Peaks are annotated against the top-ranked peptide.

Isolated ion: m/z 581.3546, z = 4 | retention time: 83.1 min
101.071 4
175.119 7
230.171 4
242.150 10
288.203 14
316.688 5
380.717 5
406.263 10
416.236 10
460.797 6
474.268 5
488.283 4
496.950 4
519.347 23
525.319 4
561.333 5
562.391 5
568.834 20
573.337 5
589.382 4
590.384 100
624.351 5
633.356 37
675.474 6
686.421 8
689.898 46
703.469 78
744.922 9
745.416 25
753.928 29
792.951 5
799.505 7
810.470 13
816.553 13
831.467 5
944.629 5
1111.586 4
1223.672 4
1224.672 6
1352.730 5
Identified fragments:
- 175.119: y1 +R
- 288.203: y2 +L
- 488.283: y4 +AE
- 460.797: y5^2 +K(tmtpro)
- 525.319: y6^2 +E
- 568.834: y7^2 +S
- 633.356: y8^2 +E
- 689.898: y9^2 +I
- 753.928: y10^2 +Q
- 810.470: y11^2 +L
- 406.263: b1 +(tmtpro)-T
- 519.347: b2 +L
- 590.384: b3 +A
- 703.469: b4 +I
- 816.553: b5 +L
- 624.351: y8-18^2
- 744.922: y10-18^2
- 745.416: y10-17^2
- 562.391: a3
- 675.474: a4
- 242.150: int(LQ)
- 101.071: imm(Q)
Matches: {"(tmtpro)-TLAILQIESEK(tmtpro)AELR": "99%"}
Modified residues: a TMTpro tag on the N-terminus and a TMTpro tag on K11
Theoretical neutral mass: 2321.3815 Da
Error: +3.3 ppm
Bond coverage: 13 of 14
From protein: NADH dehydrogenase [ubiquinone] 1 beta subcomplex subunit 5, mitochondrial (Ndufb5, Q9CQH3)
Residues: 136-150
Another precursor seems to contribute: (tmtpro)-QAGAQALILVGLER (3+, m/z 581.69): y4 474.268, b3 561.333, y5 573.337, y6 686.421, y7 799.505, b6 831.467

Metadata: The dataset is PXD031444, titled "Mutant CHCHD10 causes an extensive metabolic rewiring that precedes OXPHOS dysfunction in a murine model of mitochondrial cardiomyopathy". Sample organism: Mus musculus. Recorded for this sample: material: heart. Enzymatic digestion was performed using trypsin. The instrument was Orbitrap Fusion Lumos, and the fragmentation method was HCD.